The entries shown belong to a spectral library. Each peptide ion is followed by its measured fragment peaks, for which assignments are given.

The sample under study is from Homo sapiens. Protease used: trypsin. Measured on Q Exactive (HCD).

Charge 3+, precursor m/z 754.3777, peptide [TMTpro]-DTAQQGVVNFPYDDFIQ
101.071|55 = immonium Q
120.081|100 = immonium F
136.076|27 = immonium Y
146.092|38
186.087|20 = internal QG
214.118|11 = internal VN
233.128|37 = internal PY-CO
240.098|10
242.150|13 = y2-H2O
257.124|9 = internal QQ
261.123|17 = internal PY
287.661|12
296.666|20
360.696|17
376.150|42 = internal PYD
394.124|13 = internal YDD
420.241|28 = b1
424.724|18
453.236|88
491.177|76 = internal PYDD
502.769|9
503.278|17 = b2-H2O
521.289|52 = b2
564.330|14 = a3
574.315|11 = b3-H2O
592.326|87 = b3
609.352|10
610.250|22
638.245|30 = internal PYDDF
682.859|11
692.390|15 = a4
720.384|79 = b4
776.448|9
848.438|27 = b5
888.438|10 = b6-NH3
905.464|64 = b6
976.537|13 = a7
1004.532|34 = b7
1103.601|14 = b8
1217.645|16 = b9
Confidence: 0.90

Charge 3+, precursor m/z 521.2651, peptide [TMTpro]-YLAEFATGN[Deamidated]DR
102.055|17 = immonium E
103.055|6
112.087|3 = immonium R-NH3
115.087|2
116.071|3
120.081|100 = immonium F
136.076|3 = immonium Y
158.092|5 = y1-NH3
173.092|3 = internal AT
175.119|30 = y1
191.118|5
201.087|5 = internal AE
231.112|3
249.123|3
273.119|6 = y2-NH3
288.082|2 = internal GN[Deamidated]D
290.145|42 = y2
305.214|7 = intact tag
316.125|3
359.167|4
387.162|4 = y3-H2O
388.145|4 = y3-NH3
405.172|10 = y3
440.282|13 = a1
445.167|5 = y4-NH3
462.194|19 = y4
467.273|2
468.277|47 = b1
553.366|5 = a2
563.242|20 = y5
573.226|2
580.357|2
581.361|41 = b2
616.268|5 = y6-H2O
624.404|3 = a3
634.278|14 = y6
652.398|31 = b3
753.446|6 = a4
781.348|5 = y7
781.440|32 = b4
Confidence: 0.99

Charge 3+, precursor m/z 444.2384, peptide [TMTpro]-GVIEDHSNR
101.071|7
102.055|11 = immonium E
107.049|11
110.072|73 = immonium H
112.087|9 = immonium R-NH3
116.071|7
119.049|9
136.076|100
147.044|7
158.092|16 = y1-NH3
167.056|12
175.119|44 = y1
225.098|7 = internal HS
253.094|8 = internal DH
257.130|7 = y4++
269.153|7
305.214|30 = intact tag
318.123|10
322.241|9
335.149|13
359.028|41
362.236|43 = b1
376.194|27 = y3
391.262|14
419.257|67
433.309|26 = a2
436.197|6
451.320|6
461.304|53 = b2
487.208|10
513.253|38 = y4
523.230|9
574.389|12 = b3
582.321|9
620.246|11
628.280|9 = y5
731.276|8
749.290|9
757.322|11 = y6
870.404|7 = y7
Confidence: 0.99

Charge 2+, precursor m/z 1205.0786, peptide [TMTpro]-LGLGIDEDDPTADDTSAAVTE
143.118|6 = internal GL-CO
148.060|10 = y1
155.070|7
159.077|7 = internal SA
171.076|7
171.113|13 = internal GL
181.097|20 = internal PT-H2O
199.108|12 = internal PT
201.123|9 = internal VT
217.082|8 = internal DT
230.114|10 = internal SAA
231.098|6 = y2-H2O
242.113|5
245.077|8 = internal DE
249.108|30 = y2
252.134|8
268.093|6
286.103|5
296.124|8
305.214|10 = intact tag
360.104|5 = internal DED
385.172|27 = internal DPTA
390.303|14 = a1
403.146|5 = internal TADD
418.298|46 = b1
475.130|9 = internal DEDD
475.320|19 = b2
482.188|5
500.198|23 = internal PTADD
560.409|7 = a3
588.404|37 = b3
645.425|34 = b4
730.513|10 = a5
758.509|43 = b5
873.536|36 = b6
1002.580|15 = b7
1117.606|30 = b8
1214.620|8 = b9-H2O
1232.634|100 = b9
1430.731|8 = b11
Confidence: 0.99

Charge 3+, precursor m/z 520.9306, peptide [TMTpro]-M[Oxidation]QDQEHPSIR
101.071|16 = immonium Q
102.055|7 = immonium E
110.072|99 = immonium H
116.071|5
158.093|7 = y1-NH3
167.056|8
173.128|5
175.119|31 = y1
185.092|8 = internal PS
221.103|6
227.066|5
230.170|5
235.119|8 = internal HP
244.093|5 = internal QD
249.098|5 = internal EH-H2O
267.109|4 = internal EH
271.177|5 = y2-NH3
299.062|11
301.059|7
305.177|6 = y5++
305.214|12 = intact tag
323.225|5
375.235|10 = y3
388.252|14
405.279|4
451.320|11
452.250|12 = b1
454.278|5 = y4-H2O
455.261|15 = y4-NH3
472.288|100 = y4
516.311|8 = b2-CH4SO
534.357|4
609.347|25 = y5
631.337|19 = b3-CH4SO
695.336|5 = b3
738.389|8 = y6
759.396|7 = b4-CH4SO
849.425|6 = y7-NH3
866.449|8 = y7
888.440|11 = b5-CH4SO
Confidence: 0.99